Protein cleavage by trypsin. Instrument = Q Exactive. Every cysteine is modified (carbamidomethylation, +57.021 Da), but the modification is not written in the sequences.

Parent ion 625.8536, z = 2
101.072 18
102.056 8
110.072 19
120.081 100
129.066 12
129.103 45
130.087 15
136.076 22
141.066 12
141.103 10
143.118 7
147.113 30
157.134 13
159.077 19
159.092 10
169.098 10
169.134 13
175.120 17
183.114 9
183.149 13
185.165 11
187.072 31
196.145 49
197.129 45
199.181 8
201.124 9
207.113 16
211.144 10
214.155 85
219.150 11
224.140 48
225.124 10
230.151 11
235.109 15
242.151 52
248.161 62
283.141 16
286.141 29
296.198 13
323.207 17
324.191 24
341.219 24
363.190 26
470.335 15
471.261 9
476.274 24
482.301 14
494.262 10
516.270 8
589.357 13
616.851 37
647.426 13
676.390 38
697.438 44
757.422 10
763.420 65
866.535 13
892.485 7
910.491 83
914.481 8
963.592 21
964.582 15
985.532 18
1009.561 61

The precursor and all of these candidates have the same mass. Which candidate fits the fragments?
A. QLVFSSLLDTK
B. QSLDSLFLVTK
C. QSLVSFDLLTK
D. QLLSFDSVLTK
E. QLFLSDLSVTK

It's A: QLVFSSLLDTK. b and y ion matches: 11 for A, 2 for B, 3 for C, 4 for D and 4 for E.

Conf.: 99%
Interpreted peaks:
imm(F)	120.08
a2	214.16
y8	910.49
y7	763.42
y2	248.16
y9	1009.56
b2	242.15
b2-H2O	224.14
y1-H2O	129.10
y6	676.39
precursor-H2O++	616.85
y1	147.11
y3	363.19
b3	341.22
b3-NH3	324.19
y4	476.27
b9-H2O	985.53
a1	101.07
b3-H2O	323.21
internal FS-CO	207.11
y1-NH3	130.09
internal FS	235.11
y5	589.36
y2-H2O	230.15
b2-NH3	225.12
b7-H2O	757.42
internal SL	201.12
b4-NH3	471.26
internal SL-H2O	183.11
y8-H2O	892.49